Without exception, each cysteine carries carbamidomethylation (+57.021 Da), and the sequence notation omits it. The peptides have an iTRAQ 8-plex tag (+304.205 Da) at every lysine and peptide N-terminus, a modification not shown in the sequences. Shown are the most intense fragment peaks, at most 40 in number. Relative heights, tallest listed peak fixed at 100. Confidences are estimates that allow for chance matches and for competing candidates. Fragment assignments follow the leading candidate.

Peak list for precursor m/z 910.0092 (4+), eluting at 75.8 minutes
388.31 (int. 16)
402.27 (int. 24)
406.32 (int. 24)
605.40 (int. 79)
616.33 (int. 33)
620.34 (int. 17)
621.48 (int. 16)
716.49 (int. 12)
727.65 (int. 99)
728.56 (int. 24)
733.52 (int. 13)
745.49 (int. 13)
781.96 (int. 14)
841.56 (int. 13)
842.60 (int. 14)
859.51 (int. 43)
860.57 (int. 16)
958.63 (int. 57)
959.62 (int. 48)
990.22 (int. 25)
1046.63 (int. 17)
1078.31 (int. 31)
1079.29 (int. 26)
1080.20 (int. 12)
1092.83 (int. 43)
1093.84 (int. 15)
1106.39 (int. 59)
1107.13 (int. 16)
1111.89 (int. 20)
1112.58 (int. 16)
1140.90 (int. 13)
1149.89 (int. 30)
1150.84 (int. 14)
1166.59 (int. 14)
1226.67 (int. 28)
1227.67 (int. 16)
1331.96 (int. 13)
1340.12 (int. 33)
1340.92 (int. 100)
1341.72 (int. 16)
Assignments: y3 +INR at 402.27, y5 +VD at 616.33, y12²⁺ at 727.65, y16²⁺ at 1106.39, y17²⁺ +S at 1149.89, y21²⁺ at 1340.12, y26³⁺ at 1078.31, b1 +T at 406.32, b4 +PLE at 745.49, b6 +NV at 958.63, b8 +PG at 1112.58, b9 +N at 1226.67, b15²⁺ at 1092.83, b5-H2O or y7-H2O at 841.56, b5 or y7 at 859.51, y17-H2O²⁺ or b16²⁺ at 1140.90, b9+i at 1227.67
Candidate: TPLENVPGNLSPIKDPDRLLQDVDINR - confident
PTMs: only the fixed ones
Precursor error: -0.5 ppm
Bonds covered: 10 of 26
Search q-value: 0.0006
Protein match: Neurobeachin (Nbea, A0A8I6AP41)
Residues whose order the peaks leave open: P2-E4, N5-V6, P7-G8, P12-D15, P16-D22, V23-D24, I25-R27

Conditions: Sampled organism(s): Rattus rattus. Conditions of this sample: material: INS-1E insulinoma cells; strain: INS-1E. Digested with trypsin. Note that the data were acquired on LTQ Orbitrap Velos with CID fragmentation. MS2 resolution: low (0.5 m/z tolerance).